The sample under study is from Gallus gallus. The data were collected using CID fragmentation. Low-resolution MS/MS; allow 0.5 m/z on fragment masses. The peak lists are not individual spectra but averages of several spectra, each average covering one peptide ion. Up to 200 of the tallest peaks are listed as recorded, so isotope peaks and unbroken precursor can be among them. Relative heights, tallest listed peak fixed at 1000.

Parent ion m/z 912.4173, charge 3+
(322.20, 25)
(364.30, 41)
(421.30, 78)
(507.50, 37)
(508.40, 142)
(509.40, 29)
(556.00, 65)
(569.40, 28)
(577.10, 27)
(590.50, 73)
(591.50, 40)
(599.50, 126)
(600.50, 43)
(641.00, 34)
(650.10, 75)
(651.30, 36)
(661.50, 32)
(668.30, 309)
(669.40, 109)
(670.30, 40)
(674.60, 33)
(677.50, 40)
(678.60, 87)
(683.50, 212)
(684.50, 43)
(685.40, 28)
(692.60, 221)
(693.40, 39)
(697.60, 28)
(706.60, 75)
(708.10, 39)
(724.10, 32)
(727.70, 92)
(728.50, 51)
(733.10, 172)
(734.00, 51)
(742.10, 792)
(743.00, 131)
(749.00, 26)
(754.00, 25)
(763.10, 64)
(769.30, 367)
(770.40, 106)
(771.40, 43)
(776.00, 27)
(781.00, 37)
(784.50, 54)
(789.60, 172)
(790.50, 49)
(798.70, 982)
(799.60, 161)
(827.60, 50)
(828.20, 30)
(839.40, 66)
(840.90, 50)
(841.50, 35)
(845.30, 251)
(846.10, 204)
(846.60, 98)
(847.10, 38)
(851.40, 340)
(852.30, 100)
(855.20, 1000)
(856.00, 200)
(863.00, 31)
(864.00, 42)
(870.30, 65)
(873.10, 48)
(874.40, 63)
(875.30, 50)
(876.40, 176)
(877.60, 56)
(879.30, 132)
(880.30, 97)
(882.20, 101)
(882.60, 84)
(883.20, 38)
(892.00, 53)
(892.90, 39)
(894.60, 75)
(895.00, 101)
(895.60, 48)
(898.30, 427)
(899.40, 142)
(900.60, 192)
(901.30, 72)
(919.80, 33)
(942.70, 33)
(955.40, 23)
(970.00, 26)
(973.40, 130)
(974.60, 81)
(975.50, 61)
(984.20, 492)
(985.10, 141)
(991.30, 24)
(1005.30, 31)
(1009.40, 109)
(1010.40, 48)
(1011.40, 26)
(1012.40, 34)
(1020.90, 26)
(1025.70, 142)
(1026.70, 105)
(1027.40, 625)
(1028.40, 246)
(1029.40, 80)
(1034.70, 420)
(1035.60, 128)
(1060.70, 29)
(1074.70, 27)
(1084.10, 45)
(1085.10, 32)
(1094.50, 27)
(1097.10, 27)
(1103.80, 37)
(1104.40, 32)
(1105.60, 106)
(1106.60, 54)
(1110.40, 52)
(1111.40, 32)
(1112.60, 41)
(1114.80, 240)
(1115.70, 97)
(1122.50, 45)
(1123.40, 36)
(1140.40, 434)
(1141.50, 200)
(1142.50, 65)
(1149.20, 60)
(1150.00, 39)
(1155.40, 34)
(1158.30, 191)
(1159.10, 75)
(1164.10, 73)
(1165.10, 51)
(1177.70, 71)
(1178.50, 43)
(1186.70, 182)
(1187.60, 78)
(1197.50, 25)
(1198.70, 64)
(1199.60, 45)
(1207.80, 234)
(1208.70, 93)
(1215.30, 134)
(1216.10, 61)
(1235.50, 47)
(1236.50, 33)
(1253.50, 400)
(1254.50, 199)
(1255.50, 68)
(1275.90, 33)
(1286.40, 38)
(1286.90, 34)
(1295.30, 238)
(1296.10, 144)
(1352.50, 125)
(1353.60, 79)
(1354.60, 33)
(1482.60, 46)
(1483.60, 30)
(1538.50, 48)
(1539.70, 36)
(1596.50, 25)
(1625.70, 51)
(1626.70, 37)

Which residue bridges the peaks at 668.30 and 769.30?
With a residue mass of 101.05, threonine (T) matches the gap of 101.00.

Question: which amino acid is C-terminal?
Residue: lysine (K).

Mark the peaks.
668.30 y(6) | 769.30 y(7) +T | 898.30 y(8) +E | 1027.40 y(9) +E | 1140.40 y(10) +L | 1253.50 y(11) +L | 1352.50 y(12) +V | 1625.70 y(14) +SW | 882.20 y(15)++ +H | 1207.80 y(21)++ | 851.40 y(22)+++ +H | 322.20 b(3) +LAH | 874.40 b(8) | 973.40 b(9) +V | 1110.40 b(10) +H | 1197.50 b(11) +S | 599.50 b(11)++ | 692.60 b(12)++ +W | 1482.60 b(13) +V | 742.10 b(13)++ | 798.70 b(14)++ +L | 855.20 b(15)++ +L | 984.20 b(17)++ +EE | 1034.70 b(18)++ +T | 1114.80 b(19)++ +C[Carbamidomethyl] | 1158.30 b(20)++ +S | 1186.70 b(21)++ +G | 1215.30 b(22)++ +G | 1295.30 b(23)++ +C[Carbamidomethyl] | 1009.40 y(9)-H2O | 1235.50 y(11)-H2O | 955.40 b(9)-H2O | 683.50 b(12)-H2O++ | 789.60 b(14)-H2O++ | 1025.70 b(18)-H2O++ | 1105.60 b(19)-H2O++ | 669.40 y(6) isotope | 770.40 y(7) isotope | 899.40 y(8) isotope | 974.60 b(9) isotope | 1028.40 y(9) isotope | 1111.40 b(10) isotope | 1141.50 y(10) isotope | 1254.50 y(11) isotope | 1353.60 y(12) isotope | 1483.60 b(13) isotope | 1626.70 y(14) isotope

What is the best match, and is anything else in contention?
1. LAHSC[Carbamidomethyl]SAFVHSWVLLEETC[Carbamidomethyl]SGGC[Carbamidomethyl]K [0.99]

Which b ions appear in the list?
b3, b8, b9, b10, b11, b12, b13, b14, b15, b17, b18, b19, b20, b21, b22 and b23.